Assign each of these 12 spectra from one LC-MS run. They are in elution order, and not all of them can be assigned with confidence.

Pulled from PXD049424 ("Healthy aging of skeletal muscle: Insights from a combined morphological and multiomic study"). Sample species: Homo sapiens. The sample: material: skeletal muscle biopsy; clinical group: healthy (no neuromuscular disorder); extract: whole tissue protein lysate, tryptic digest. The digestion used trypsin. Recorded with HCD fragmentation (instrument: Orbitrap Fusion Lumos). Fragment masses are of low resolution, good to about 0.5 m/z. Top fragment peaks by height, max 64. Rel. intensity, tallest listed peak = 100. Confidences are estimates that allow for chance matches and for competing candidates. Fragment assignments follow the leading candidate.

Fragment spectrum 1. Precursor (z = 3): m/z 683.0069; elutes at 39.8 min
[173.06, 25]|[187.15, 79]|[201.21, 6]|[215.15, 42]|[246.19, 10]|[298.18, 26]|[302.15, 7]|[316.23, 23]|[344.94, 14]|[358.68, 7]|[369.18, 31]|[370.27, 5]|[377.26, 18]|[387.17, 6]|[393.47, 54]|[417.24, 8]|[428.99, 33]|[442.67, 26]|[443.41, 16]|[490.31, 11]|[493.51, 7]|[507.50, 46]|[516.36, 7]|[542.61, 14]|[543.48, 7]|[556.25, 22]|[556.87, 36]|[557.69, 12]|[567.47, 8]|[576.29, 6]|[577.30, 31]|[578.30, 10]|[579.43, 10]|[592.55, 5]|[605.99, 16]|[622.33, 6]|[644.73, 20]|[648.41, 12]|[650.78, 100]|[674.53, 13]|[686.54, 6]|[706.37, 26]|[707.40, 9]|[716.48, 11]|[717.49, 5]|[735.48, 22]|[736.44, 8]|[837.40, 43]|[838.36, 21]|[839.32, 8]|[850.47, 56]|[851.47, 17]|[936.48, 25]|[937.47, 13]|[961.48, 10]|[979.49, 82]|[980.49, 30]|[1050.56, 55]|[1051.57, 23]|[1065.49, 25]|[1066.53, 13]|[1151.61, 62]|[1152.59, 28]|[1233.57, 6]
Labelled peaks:
mz,ion
246.19,y(2) +AR
577.30,y(5) +TET
706.37,y(6) +E
837.40,y(7) +M
936.48,y(8) +V
1065.49,y(9) +E
369.18,b(3) +LVR
579.43,b(5) +PL
716.48,b(6) +H
358.68,b(6)++
556.25,b(9)++ +S(+79.97)VE
605.99,b(10)++ +V
1233.57,y(11)-H3PO4
393.47,b(7)-H3PO4++
507.50,b(9)-H3PO4++
622.33,b(11)-H3PO4++
592.55,b(16)-H3PO4+++
650.78,prec-H3PO4+++
370.27,b(3) iso1
578.30,y(5) iso1
707.40,y(6) iso1
717.49,b(6) iso1
838.36,y(7) iso1
937.47,y(8) iso1
1066.53,y(9) iso1
Best match: LVRPLHS(+79.97)VEVMETETAR
ID confidence: near certain
Organism: Homo sapiens; Precursor neutral mass: 2045.999 Da

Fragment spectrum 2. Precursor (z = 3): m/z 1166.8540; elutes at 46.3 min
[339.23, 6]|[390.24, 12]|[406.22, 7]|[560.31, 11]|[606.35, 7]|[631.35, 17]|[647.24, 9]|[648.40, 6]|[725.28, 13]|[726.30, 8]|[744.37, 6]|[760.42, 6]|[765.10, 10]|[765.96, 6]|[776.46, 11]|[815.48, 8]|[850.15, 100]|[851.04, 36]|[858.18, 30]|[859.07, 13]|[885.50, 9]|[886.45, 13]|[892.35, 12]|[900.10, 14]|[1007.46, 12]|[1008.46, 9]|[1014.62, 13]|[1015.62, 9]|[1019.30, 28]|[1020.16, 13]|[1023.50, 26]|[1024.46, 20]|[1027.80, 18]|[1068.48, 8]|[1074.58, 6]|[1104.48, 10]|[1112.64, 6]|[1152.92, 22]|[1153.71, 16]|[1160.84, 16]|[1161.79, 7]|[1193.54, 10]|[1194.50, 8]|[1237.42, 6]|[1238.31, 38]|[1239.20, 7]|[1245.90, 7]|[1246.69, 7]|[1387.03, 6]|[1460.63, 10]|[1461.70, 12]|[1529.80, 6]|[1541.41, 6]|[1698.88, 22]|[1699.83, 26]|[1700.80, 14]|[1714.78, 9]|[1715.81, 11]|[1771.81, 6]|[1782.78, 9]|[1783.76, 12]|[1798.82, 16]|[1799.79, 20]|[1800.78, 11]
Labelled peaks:
mz,ion
390.24,y(4)
560.31,y(6) +GI
631.35,y(7) +A
744.37,y(8) +I
815.48,y(9) +A
1014.62,y(12) +GAA
1771.81,y(21)
1238.31,y(29)++
1541.41,y(35)++
725.28,b(8)
1023.50,b(11) +P[+15.9949]GQ
1460.63,b(16)
1798.82,b(20)
900.10,b(20)++
1529.80,a(17)
1699.83,a(19)
886.45,y(10) or y(21)++
1193.54,b(13) or b(27)++
1160.84,prec-H2O+++
726.30,b(8) iso1
1015.62,y(12) iso1
1024.46,b(11) iso1
1799.79,b(20) iso1
Best match: GSEGSP[+15.9949]GHP[+15.9949]GQP[+15.9949]GPP[+15.9949]GPP[+15.9949]GAP[+15.9949]GPCCGGVGAAAIAGIGGEK
ID confidence: long shot
Precursor neutral mass: 3497.540 Da

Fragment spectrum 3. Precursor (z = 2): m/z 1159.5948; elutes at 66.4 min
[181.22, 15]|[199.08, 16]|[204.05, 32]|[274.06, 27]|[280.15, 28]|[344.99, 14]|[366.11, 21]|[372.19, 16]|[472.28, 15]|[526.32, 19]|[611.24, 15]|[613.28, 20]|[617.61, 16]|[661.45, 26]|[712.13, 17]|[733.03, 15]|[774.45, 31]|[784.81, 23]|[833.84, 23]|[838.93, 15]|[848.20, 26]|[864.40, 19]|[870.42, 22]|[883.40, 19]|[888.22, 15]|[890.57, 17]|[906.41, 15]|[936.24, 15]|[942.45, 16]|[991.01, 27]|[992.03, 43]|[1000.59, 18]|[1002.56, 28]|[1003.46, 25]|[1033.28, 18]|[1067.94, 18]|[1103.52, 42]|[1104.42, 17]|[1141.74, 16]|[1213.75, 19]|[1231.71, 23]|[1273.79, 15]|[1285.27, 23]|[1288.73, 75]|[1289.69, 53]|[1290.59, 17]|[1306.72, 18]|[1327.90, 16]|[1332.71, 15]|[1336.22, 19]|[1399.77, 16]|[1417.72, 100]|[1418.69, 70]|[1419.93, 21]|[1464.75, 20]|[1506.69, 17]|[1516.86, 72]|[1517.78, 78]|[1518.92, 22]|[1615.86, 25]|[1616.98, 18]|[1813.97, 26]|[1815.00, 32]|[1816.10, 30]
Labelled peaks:
mz,ion
661.45,y(6)
774.45,y(7) +L
1002.56,y(9) +LD
1103.52,y(10) +T
1231.71,y(11) +Q
1288.73,y(12) +G
1417.72,y(13) +E
1516.86,y(14) +V
1615.86,y(15) +V
1813.97,y(17) +PT
1213.75,y(11)-H2O
1399.77,y(13)-H2O
1104.42,y(10) iso1
1289.69,y(12) iso1
1418.69,y(13) iso1
1517.78,y(14) iso1
1616.98,y(15) iso1
1815.00,y(17) iso1
Best match: IESSSPTVVEGQTLDLNCVVAR picked at isotope +1
ID confidence: very likely
Organism: Homo sapiens; Precursor neutral mass: 2317.175 Da (M+1 peak)

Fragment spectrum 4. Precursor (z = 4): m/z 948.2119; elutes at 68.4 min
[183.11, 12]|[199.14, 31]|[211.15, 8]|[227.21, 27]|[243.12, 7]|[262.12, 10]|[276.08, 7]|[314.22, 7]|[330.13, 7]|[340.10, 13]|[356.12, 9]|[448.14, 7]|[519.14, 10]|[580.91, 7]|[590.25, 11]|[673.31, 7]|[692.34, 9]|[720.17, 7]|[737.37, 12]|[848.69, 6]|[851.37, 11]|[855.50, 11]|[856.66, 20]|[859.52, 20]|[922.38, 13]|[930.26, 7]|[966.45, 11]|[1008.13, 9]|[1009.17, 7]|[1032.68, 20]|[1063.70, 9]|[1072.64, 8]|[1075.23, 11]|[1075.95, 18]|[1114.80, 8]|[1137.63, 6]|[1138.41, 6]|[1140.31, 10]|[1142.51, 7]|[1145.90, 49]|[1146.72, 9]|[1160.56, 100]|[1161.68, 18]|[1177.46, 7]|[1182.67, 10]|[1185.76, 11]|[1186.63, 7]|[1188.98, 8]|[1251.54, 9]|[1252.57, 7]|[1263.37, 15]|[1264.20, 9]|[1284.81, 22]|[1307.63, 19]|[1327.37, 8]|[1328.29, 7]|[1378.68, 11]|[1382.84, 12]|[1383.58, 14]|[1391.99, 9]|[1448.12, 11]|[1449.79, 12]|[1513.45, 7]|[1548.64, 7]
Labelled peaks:
mz,ion
1251.54,y(11)
1263.37,y(22)++
1448.12,y(25)++ +IQQ
227.21,b(2) +LL
356.12,b(3) +E
1075.23,b(19)++
1449.79,b(25)++
330.13,y(3)-NH3
199.14,a(2)
1252.57,y(11) iso1
Best match: LLEPLEAEIQQGVNLKEEDFNKDMNEDNEGTVK picked at isotope +1
ID confidence: long shot
Other possibilities: LLEPLEAEIQQGVNLKEEDFNKDMNEDN(+0.98)EGTVK (long shot); LLEPLEAEIQQGVNLKEEDFNKDMN(+0.98)EDNEGTVK (long shot)
Precursor neutral mass: 3788.818 Da (M+1 peak)

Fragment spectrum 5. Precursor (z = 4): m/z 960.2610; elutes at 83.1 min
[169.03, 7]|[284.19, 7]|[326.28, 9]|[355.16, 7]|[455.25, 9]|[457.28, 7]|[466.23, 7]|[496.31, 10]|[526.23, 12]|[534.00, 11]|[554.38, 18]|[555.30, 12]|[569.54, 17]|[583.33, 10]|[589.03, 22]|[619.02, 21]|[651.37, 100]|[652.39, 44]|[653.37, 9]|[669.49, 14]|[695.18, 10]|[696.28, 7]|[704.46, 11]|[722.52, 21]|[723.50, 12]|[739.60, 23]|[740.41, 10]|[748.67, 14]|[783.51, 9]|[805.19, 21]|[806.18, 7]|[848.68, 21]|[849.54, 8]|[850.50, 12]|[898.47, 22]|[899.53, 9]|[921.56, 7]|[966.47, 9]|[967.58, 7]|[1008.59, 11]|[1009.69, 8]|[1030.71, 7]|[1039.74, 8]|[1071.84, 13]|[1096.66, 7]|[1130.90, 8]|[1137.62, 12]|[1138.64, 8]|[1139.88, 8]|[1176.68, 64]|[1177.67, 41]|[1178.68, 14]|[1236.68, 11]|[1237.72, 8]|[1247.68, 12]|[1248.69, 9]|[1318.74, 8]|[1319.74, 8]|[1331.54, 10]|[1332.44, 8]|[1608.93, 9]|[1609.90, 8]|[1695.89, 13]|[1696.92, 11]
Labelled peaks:
mz,ion
457.28,y(5)
554.38,y(6) +P
651.37,y(7) +P
326.28,y(7)++
722.52,y(8) +A
850.50,y(9) +Q
921.56,y(10) +A
1008.59,y(11) +S
1176.68,y(13) +PA
589.03,y(13)++
1247.68,y(14) +A
1318.74,y(15) +A
783.51,b(7)
898.47,b(8) +D
534.00,b(10)++ +PA
1137.62,b(11) +A
569.54,b(11)++
1236.68,b(12) +V
619.02,b(12)++
669.49,b(13)++ +T
748.67,b(15)++ +SA
1608.93,b(16) +L
805.19,b(16)++
1695.89,b(17) +S
848.68,b(17)++
1039.74,b(21)++
1331.54,b(27)++
704.46,y(8)-H2O
1030.71,b(21)-H2O++
652.39,y(7) iso1
723.50,y(8) iso1
899.53,b(8) iso1
1009.69,y(11) iso1
1138.64,b(11) iso1
1177.67,y(13) iso1
1237.72,b(12) iso1
1248.69,y(14) iso1
1609.90,b(16) iso1
1696.92,b(17) iso1
Best match: YRLPPGVDPAAVTSALSPEGVLSIQ(+0.98)AAPASAQAPPPAAAK
ID confidence: toss-up
Other possibilities: YRLPPGVDPAAVTSALSPEGVLSIQAAPASAQAPPPAAAK picked at isotope +1 (long shot)
The extra dalton could be deamidation or an isotope peak.
Precursor neutral mass: 3837.015 Da

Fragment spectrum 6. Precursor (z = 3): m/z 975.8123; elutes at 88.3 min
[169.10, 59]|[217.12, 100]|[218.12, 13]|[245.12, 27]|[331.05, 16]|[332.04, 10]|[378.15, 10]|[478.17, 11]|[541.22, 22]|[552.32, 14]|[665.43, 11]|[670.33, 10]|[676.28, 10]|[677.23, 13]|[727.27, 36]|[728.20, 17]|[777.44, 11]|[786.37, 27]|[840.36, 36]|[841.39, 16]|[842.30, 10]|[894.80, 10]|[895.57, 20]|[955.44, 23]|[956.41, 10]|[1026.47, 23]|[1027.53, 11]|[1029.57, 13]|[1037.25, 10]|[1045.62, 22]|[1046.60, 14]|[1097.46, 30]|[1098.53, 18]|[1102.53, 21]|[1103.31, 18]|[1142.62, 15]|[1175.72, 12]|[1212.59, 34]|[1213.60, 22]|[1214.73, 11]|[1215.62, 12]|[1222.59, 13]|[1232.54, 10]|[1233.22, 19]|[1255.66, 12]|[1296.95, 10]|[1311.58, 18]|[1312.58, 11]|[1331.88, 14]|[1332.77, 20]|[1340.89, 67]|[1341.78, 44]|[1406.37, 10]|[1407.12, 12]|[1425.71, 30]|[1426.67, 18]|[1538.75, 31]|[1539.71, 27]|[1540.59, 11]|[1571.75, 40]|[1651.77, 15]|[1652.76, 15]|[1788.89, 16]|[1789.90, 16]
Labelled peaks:
mz,ion
378.15,y(3) +QCK
541.22,y(4) +Y
670.33,y(5) +E
727.27,y(6) +G
840.36,y(7) +I
955.44,y(8) +D
478.17,y(8)++
1026.47,y(9) +A
1097.46,y(10) +A
1212.59,y(11) +D
1311.58,y(12) +V
1425.71,y(13) +N
1538.75,y(14) +L
1651.77,y(15) +I
1788.89,y(16) +H
1045.62,y(19)++ +TSI
1102.53,y(20)++ +L
1175.72,y(21)++ +F
1232.54,y(22)++ +N
1296.95,y(23)++ +E
1340.89,y(24)++ +S
1406.37,y(25)++ +M
245.12,b(2) +IM
1331.88,y(24)-H2O++
1255.66,b(11)-H2O
217.12,a(2)
728.20,y(6) iso1
841.39,y(7) iso1
956.41,y(8) iso1
1027.53,y(9) iso1
1098.53,y(10) iso1
1213.60,y(11) iso1
1312.58,y(12) iso1
1426.67,y(13) iso1
1539.71,y(14) iso1
1652.76,y(15) iso1
1789.90,y(16) iso1
Best match: IMSENFLTSIHILNVDAADIGEYQCK picked at isotope +1
ID confidence: very likely
Organism: Homo sapiens; Precursor neutral mass: 2924.415 Da (M+1 peak)

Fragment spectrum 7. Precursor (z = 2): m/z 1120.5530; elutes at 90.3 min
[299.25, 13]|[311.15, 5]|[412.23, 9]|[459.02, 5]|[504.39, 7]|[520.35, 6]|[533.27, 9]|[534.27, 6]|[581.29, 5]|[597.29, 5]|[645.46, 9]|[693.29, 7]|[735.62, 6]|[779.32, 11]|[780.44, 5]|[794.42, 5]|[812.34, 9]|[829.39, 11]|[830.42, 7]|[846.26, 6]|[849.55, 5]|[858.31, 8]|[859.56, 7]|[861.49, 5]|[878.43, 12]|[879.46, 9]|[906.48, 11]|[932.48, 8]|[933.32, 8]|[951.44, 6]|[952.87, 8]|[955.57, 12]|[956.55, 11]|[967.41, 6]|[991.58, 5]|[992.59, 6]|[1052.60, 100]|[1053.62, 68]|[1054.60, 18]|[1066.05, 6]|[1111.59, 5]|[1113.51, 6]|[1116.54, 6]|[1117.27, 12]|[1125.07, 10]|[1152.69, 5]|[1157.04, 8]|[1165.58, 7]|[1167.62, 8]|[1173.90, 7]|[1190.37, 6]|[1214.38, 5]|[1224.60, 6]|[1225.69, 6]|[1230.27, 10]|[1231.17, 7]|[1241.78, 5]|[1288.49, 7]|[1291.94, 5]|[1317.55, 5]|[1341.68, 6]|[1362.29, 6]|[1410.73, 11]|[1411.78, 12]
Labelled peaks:
mz,ion
533.27,y(4)
955.57,y(8)
1052.60,y(9) +P
1167.62,y(10) +D
1224.60,y(11) +G
1410.73,y(12) +W
299.25,b(3) +ALN
412.23,b(4) +L
830.42,b(8)
812.34,b(8)-H2O
1111.59,prec-H2O++
1053.62,y(9) iso1
1225.69,y(11) iso1
1411.78,y(12) iso1
Best match: ALNLTCN[+0.9840]VWGDPPPEVSWLK
ID confidence: very likely
Organism: Homo sapiens; Precursor neutral mass: 2239.091 Da

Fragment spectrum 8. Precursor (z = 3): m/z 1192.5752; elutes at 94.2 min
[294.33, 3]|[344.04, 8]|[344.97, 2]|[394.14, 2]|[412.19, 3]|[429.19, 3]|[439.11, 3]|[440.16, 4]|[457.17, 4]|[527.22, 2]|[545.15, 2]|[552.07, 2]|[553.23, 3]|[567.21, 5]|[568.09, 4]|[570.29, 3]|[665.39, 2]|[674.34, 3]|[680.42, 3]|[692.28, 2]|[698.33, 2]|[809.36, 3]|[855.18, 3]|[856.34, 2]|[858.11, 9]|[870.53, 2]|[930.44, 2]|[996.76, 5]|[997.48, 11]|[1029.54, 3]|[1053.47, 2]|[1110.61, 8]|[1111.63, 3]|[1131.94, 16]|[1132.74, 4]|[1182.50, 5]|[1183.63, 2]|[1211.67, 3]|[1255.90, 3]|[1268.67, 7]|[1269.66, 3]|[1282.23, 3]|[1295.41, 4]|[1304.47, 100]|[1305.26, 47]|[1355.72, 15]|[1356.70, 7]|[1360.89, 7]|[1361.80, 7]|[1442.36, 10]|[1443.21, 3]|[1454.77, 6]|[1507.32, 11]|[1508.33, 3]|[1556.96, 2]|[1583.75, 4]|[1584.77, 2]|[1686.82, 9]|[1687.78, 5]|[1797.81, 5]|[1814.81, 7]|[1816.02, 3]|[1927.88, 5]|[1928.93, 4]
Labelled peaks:
mz,ion
870.53,y(8)
858.11,y(16)++
997.48,y(18)++ +YD
1131.94,y(21)++ +PGD
1182.50,y(22)++ +T
1304.47,y(24)++ +PF
1442.36,y(26)++ +YI
1556.96,y(28)++ +VE
692.28,b(7)
855.18,b(8) +Y
674.34,b(7)-H2O
1507.32,b(28)++ or y(27)++
856.34,b(8) iso1
Best match: DGSCTVEYIPFTPGDYDVN[+0.9840]ITFGGRPIPGSPFR
ID confidence: likely
Other possibilities: DGSCTVEYIPFTPGDYDVNITFGGRPIPGSPFR picked at isotope +1 (long shot)
The extra dalton could be deamidation or an isotope peak.
Organism: Homo sapiens; Precursor neutral mass: 3574.704 Da

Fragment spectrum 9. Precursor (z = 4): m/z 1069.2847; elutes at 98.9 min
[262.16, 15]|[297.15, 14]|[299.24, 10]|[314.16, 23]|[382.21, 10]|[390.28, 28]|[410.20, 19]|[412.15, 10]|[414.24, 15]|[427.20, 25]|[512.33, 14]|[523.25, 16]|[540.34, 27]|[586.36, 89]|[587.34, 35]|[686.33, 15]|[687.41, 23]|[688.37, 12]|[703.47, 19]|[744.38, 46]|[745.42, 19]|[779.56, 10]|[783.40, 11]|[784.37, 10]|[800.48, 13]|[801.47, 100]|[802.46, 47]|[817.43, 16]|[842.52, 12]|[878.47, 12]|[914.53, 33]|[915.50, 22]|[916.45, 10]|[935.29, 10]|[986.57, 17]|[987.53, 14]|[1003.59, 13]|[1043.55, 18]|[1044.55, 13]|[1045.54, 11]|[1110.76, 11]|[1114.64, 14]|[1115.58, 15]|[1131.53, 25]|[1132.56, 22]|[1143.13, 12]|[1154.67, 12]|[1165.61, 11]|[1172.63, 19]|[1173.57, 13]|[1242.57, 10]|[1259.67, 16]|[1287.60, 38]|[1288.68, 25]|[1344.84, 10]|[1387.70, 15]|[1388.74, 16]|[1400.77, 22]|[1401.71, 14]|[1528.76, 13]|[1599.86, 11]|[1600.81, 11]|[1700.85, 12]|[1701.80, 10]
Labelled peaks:
mz,ion
262.16,y(2) +SR
390.28,y(3) +Q
586.36,y(5) +PV
687.41,y(6) +T
744.38,y(7) +G
801.47,y(8) +G
914.53,y(9) +L
1043.55,y(10) +E
1172.63,y(11) +E
1287.60,y(12) +D
1528.76,y(14) +QL
1599.86,y(15) +A
1700.85,y(16) +T
314.16,b(3) +QGQ
427.20,b(4) +I
540.34,b(5) +I
703.47,b(6) +Y
817.43,b(7) +N
1003.59,b(8) +W
1131.53,b(9) +Q
1259.67,b(11) +GA
1387.70,b(12) +Q
783.40,y(8)-H2O
297.15,b(3)-NH3
410.20,b(4)-NH3
523.25,b(5)-NH3
686.33,b(6)-NH3
986.57,b(8)-NH3
1242.57,b(11)-NH3
512.33,a(5)
800.48,y(15)++ or b(7)-NH3
1154.67,y(23)-H2O++ or y(11)-H2O
587.34,y(5) iso1
688.37,y(6) iso1
745.42,y(7) iso1
802.46,y(8) iso1
915.50,y(9) iso1
1044.55,y(10) iso1
1132.56,b(9) iso1
1173.57,y(11) iso1
1288.68,y(12) iso1
1388.74,b(12) iso1
1600.81,y(15) iso1
1701.80,y(16) iso1
Best match: QGQIIYNWQGAQSTQDEVAASAILTAQLDEELGGTPVQSR picked at isotope +1
ID confidence: very likely
Organism: Homo sapiens; Precursor neutral mass: 4273.110 Da (M+1 peak)

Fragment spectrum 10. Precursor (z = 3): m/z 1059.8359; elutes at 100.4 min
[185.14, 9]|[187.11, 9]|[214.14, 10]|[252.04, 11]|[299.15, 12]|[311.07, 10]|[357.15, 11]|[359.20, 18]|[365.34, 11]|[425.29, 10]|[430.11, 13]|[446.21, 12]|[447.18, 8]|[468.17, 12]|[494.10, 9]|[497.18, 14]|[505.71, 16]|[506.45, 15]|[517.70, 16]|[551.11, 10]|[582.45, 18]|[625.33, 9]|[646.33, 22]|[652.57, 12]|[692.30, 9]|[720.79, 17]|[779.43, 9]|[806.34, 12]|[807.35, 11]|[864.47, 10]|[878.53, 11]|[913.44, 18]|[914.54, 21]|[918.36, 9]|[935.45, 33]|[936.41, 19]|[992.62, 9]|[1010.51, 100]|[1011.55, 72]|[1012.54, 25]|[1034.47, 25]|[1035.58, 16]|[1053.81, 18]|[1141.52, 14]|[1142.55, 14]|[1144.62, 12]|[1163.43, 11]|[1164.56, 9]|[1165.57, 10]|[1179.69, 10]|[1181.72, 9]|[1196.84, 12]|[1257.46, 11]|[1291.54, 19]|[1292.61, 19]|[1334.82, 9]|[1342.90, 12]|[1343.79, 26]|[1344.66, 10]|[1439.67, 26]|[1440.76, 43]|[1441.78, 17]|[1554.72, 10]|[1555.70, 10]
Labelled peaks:
mz,ion
359.20,y(3) +PDK
446.21,y(4) +S
646.33,y(6) +EA
913.44,y(9) +PGI
1010.51,y(10) +P
505.71,y(10)++
1141.52,y(11) +M
1439.67,y(14) +PSN
720.79,y(14)++
1554.72,y(15) +D
311.07,b(3) +NPV
425.29,b(4) +N
806.34,b(7) +YFA
935.45,b(8) +E
1034.47,b(9) +V
1163.43,b(10) +E
1291.54,b(11) +Q
918.36,b(8)-NH3 or b(16)++
1053.81,prec-H2O+++
936.41,b(8) iso1
1011.55,y(10) iso1
1035.58,b(9) iso1
1164.56,b(10) iso1
1292.61,b(11) iso1
1555.70,y(15) iso1
Best match: NPVNYFAEVEQIAFDPSNMPPGIEASPDK picked at isotope +1
ID confidence: likely
Other possibilities: NPVNYFAEVEQIAFDPSN(+0.98)MPPGIEASPDK (long shot)
The extra dalton could be deamidation or an isotope peak.
Organism: Homo sapiens; Precursor neutral mass: 3176.486 Da (M+1 peak)

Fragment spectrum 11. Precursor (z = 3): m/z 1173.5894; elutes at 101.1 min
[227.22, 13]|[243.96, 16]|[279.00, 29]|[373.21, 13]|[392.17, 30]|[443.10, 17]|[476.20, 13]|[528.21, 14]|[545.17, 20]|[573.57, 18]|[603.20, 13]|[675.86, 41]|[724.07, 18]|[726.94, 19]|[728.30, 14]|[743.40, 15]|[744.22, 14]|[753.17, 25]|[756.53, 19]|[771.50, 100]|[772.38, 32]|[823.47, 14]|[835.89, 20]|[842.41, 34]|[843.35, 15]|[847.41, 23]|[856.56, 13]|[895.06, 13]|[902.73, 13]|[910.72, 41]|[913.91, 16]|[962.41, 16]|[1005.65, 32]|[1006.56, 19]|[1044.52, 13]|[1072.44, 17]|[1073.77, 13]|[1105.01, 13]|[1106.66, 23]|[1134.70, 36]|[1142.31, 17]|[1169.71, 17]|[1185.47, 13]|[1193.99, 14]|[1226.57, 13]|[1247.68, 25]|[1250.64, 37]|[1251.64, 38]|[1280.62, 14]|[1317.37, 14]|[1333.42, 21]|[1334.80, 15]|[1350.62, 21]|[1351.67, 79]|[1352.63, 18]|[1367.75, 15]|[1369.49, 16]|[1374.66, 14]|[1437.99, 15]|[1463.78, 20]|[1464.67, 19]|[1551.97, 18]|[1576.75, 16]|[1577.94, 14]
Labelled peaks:
mz,ion
545.17,y(5)
771.50,y(7) +PE
842.41,y(8) +A
1005.65,y(9) +Y
1106.66,y(10) +T
1250.64,y(12) +GS
1351.67,y(13) +T
1551.97,y(15) +SI
279.00,b(2) +MF
392.17,b(3) +I
847.41,b(7)
962.41,b(8) +D
1247.68,b(11) +GDI
1350.62,b(12) +C
675.86,b(12)++
1463.78,b(13) +L
1576.75,b(14) +L
910.72,b(16)++ +NE
1374.66,b(25)++
528.21,y(5)-NH3
1134.70,b(20)++ or b(10)
772.38,y(7) iso1
843.35,y(8) iso1
1006.56,y(9) iso1
1352.63,y(13) iso1
1577.94,b(14) iso1
Best match: MFIIDKVDGDICLLNEFSITGSTYAPEGEVLK picked at isotope +1
ID confidence: very likely
Organism: Homo sapiens; Precursor neutral mass: 3517.746 Da (M+1 peak)

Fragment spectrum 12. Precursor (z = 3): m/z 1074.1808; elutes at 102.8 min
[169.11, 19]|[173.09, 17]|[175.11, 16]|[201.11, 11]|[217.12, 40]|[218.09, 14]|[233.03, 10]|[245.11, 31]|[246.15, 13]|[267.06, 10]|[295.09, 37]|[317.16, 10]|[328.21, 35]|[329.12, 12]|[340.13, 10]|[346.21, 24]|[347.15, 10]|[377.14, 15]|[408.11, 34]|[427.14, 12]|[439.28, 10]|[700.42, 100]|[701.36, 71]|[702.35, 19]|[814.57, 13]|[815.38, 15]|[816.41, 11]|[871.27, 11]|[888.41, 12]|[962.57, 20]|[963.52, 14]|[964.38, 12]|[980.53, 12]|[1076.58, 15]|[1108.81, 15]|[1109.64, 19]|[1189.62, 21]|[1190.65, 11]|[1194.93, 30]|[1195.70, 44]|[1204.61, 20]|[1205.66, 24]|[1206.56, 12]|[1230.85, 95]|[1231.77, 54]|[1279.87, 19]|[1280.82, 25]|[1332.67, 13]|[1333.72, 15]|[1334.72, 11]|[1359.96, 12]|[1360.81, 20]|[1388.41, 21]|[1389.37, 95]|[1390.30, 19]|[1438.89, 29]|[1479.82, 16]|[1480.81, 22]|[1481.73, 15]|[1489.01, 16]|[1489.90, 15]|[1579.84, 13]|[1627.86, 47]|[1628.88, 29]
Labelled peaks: nothing assigned
Best match: unknown
Precursor neutral mass: 3219.521 Da